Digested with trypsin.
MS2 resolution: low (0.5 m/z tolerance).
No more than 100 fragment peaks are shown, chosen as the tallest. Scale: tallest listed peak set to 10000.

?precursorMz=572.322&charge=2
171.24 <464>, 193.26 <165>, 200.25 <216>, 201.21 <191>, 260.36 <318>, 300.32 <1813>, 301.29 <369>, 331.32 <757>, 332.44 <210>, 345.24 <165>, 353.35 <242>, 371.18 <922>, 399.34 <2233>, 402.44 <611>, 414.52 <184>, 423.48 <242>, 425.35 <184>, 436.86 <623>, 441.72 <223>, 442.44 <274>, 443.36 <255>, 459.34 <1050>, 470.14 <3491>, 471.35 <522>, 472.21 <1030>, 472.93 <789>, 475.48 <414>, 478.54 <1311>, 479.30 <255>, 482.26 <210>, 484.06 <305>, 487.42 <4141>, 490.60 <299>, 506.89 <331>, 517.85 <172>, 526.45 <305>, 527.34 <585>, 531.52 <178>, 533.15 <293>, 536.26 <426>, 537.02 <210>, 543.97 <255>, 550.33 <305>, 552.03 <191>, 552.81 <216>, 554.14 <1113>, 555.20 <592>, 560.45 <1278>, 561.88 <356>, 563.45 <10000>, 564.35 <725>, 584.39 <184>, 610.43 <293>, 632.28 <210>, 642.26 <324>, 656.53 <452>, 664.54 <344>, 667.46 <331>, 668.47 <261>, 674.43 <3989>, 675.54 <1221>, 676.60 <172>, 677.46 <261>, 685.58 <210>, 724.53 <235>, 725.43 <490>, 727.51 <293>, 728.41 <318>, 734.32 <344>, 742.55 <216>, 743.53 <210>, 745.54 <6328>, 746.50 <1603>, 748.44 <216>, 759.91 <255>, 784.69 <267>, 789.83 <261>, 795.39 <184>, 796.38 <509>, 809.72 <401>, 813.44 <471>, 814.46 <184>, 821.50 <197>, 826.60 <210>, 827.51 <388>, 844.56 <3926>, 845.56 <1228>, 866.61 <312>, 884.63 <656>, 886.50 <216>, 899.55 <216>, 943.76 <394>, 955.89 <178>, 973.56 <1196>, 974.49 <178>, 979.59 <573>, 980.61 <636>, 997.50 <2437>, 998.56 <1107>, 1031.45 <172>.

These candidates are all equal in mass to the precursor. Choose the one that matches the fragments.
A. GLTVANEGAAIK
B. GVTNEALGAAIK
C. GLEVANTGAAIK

GLEVANTGAAIK, option C.

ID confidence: secure
Marked peaks:
171.24: b2
260.36: y2
300.32: b3
331.32: y3
371.18: a4
399.34: b4
402.44: y4
459.34: y5
470.14: b5
478.54: y10-H2O^2+
487.42: y10^2+
560.45: y6
563.45: parent-H2O^2+
584.39: b6
656.53: y7-H2O
667.46: b7-H2O
674.43: y7
675.54: y7 M+1
685.58: b7
724.53: b8-H2O
725.43: b8-NH3
727.51: y8-H2O
742.55: b8
745.54: y8
746.50: y8 M+1
796.38: b9-NH3
813.44: b9
814.46: b9 M+1
826.60: y9-H2O
827.51: y9-NH3
844.56: y9
845.56: y9 M+1
866.61: b10-H2O
884.63: b10
973.56: y10
974.49: y10 M+1
979.59: b11-H2O
980.61: b11-NH3
997.50: b11
998.56: b11 M+1